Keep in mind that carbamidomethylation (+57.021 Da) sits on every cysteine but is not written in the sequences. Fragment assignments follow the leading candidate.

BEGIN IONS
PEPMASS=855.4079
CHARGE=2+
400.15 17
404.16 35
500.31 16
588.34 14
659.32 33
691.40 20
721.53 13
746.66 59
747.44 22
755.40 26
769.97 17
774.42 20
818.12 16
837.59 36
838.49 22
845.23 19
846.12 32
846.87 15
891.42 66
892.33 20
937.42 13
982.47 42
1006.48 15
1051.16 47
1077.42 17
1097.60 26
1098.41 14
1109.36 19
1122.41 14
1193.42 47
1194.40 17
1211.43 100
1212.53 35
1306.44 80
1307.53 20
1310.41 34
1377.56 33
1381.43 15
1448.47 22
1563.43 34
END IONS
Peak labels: 404.16 [y4], 588.34 [y6], 659.32 [y7], 774.42 [y8], 845.23 [y9], 982.47 [y10], 1097.60 [y11], 1211.43 [y12], 1310.41 [y13], 1381.43 [y14], 691.40 [y14 2+], 755.40 [y15 2+], 400.15 [b4], 1051.16 [b10], 1122.41 [b11], 1193.42 [b12], 1306.44 [b13], 1377.56 [b14], 1448.47 [b15], 1563.43 [b16], 500.31 [y5-NH3], 846.12 [parent-H2O 2+], 1098.41 [y11 13C], 1194.40 [b12 13C], 1212.53 [y12 13C], 1307.53 [b13 13C]
Sequence: AEQAVNDHADAAIAADK
Reliability: 99%
Mods: none; Precursor error: -0.2 ppm; Matched intensity: 70%; Bond coverage: 15 of 16; From protein: GCK domain-containing protein (OsJ_23150, A3BGQ9); Residues: 119-135; Protein's organism: Oryza sativa; Observed mass: 1708.801 Da; Order not fixed by the main ion series: A1-E2

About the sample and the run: Sample organism: Oryza sativa. Sample details: material: undifferentiated cultured cells; extract: tryptic digest; fraction: SCX fraction 2. Digestion: trypsin. The instrument used was LTQ Orbitrap. The fragment scans are low resolution (about ±0.5 m/z).